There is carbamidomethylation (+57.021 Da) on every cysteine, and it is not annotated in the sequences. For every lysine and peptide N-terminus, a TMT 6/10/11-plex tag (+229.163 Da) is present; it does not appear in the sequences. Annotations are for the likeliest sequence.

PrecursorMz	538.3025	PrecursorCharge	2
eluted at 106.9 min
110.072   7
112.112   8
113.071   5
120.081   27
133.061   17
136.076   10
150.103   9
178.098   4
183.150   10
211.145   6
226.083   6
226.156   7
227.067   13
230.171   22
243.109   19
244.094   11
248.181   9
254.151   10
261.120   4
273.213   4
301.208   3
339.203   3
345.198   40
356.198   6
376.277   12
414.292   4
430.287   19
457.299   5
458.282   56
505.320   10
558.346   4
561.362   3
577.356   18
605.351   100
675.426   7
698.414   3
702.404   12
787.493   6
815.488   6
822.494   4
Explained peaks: y(1) (133.061), y(2) (261.120), b(1) (345.198), b(2) (458.282), b(3) (605.351), b(4) (702.404), b(5) (815.488), y(2)-H2O (243.109), y(2)-NH3 (244.094), a(2) (430.287), a(3) (577.356), a(5) (787.493), internal-PL-CO (183.150), internal-PL (211.145), internal-PLQ (339.203), imm. F (120.081), whole tag (230.171)
Suggested sequence: DIFPLQN 99%
Modifications: only the fixed ones
Calculated mass: 1074.5913 Da
Explained intensity: 71%
Cleavages seen: 6 of 6
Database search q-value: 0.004
Measured neutral mass: 1074.590 Da
Peptide ends: one end was not made by the enzyme
Residues whose order the peaks leave open: none

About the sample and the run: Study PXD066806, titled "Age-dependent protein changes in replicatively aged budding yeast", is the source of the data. The sample comes from Saccharomyces cerevisiae. Sample details: strain: BY4743 (diploid); material: isolated nuclei. Digestion: trypsin. Measured on Q Exactive.